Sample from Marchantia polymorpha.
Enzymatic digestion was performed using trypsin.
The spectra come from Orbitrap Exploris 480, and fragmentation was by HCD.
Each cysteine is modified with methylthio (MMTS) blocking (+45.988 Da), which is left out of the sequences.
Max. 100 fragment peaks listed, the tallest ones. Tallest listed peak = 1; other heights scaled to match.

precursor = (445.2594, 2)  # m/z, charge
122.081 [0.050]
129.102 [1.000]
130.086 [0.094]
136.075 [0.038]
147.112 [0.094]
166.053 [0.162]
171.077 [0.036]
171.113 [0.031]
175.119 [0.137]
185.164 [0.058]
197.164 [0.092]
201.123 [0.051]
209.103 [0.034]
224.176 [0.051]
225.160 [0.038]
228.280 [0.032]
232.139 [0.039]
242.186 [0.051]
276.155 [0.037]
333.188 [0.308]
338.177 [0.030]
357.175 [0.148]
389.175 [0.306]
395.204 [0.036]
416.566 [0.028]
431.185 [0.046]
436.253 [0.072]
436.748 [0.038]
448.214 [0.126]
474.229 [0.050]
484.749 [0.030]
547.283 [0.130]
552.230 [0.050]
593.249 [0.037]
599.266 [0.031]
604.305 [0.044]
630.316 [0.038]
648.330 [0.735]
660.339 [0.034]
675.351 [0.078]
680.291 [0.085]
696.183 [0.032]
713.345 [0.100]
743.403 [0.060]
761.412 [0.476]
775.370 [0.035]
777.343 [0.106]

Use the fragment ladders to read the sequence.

The 2+ precursor ion, m/z 445.2594, has neutral mass 888.504 Da.

The y ions, taken from the C-terminus, build up from water plus a proton (19.018):
y1 175.119: +156.101 = R
y2 232.139: +57.020 = G
y3 333.188: +101.049 = T
y4 448.214: +115.026 = D
y5 547.283: +99.069 = V
y6 648.330: +101.047 = T
y7 761.412: +113.082 = L/I
From the last y ion to the intact peptide (MH+): 128.10 = K

matched_peptide = KLTVDTGR; calculated_mass = 888.503 Da. The masses do not tell L from I, so that choice is not read from the ladders.

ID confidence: very strong, 99%
Assigned peaks:
175.119: y1
201.123: internal-TV
224.176: b2-18
225.160: b2-17
232.139: y2
242.186: b2
333.188: y3
431.185: y4-17
436.253: p-18(2+)
436.748: p-17(2+)
448.214: y4
547.283: y5
630.316: y6-18
648.330: y6
743.403: y7-18
761.412: y7